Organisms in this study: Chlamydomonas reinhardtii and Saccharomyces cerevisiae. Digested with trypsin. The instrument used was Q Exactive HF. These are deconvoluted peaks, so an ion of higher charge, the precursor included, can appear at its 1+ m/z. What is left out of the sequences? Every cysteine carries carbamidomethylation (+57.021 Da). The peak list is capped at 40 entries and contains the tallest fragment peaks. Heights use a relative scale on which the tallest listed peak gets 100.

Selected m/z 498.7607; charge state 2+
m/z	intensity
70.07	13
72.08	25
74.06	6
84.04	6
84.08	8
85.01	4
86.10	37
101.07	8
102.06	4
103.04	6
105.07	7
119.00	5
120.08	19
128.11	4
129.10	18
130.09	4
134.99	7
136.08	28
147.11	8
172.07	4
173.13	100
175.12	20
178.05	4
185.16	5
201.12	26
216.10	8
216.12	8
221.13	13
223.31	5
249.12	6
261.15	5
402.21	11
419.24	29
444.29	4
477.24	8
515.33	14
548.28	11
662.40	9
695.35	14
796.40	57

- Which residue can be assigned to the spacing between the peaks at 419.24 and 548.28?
  With a residue mass of 129.04, glutamate (E) matches the gap of 129.04.

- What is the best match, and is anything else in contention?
  TVTFEPFR (99%)

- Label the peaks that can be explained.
  70.07: imm(P); 72.08: imm(V); 74.06: a1; 84.04: imm(E-H2O); 102.06: imm(E); 120.08: imm(F); 173.13: a2; 175.12: y1; 201.12: b2; 221.13: internal-TF-CO; 249.12: internal-TF; 402.21: y3-NH3; 419.24: y3; 548.28: y4; 695.35: y5; 796.40: y6

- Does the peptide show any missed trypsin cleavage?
  It has none.

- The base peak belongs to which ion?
  You are looking at a2 at m/z 173.13, which corresponds to the first 2 residues (TV), charge 1+, minus CO.

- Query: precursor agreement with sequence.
  The error is -0.8 ppm relative to the theoretical m/z of 498.7611.